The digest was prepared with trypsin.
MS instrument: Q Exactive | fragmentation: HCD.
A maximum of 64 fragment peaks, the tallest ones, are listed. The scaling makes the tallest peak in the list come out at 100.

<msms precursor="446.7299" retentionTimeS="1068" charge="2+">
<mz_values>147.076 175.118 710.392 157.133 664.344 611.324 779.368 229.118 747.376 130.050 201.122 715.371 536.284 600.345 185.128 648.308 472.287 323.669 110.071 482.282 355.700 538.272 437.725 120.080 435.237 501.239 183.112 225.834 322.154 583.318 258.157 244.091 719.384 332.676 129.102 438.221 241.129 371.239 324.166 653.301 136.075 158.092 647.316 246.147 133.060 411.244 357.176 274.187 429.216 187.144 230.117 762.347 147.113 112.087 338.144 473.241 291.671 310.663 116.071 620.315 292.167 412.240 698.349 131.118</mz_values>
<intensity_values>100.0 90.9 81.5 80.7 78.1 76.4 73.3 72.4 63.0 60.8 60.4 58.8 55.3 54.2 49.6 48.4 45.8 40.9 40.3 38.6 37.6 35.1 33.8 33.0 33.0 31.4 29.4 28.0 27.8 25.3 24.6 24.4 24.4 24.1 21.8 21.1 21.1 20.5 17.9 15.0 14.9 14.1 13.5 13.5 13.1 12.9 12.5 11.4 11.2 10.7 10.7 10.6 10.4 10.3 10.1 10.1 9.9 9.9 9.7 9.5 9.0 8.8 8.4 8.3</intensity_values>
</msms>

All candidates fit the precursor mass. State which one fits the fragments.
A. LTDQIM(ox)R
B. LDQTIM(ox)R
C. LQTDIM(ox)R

Best fit: B

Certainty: near certain, 99%
Assigned peaks: 175.118 = y1, 664.344 = y5, 779.368 = y6, 229.118 = b2, 201.122 = a2, 715.371 = y6-64, 536.284 = y4, 600.345 = y5-64, 472.287 = y4-64, 323.669 = y5-18^2, 437.725 = precursor-18^2, 435.237 = y3, 322.154 = y2, 258.157 = y2-64, 332.676 = y5^2, 438.221 = precursor-17^2, 371.239 = y3-64, 158.092 = y1-17, 647.316 = y5-17, 357.176 = b3, 762.347 = y6-17, 112.087 = imm(R-17)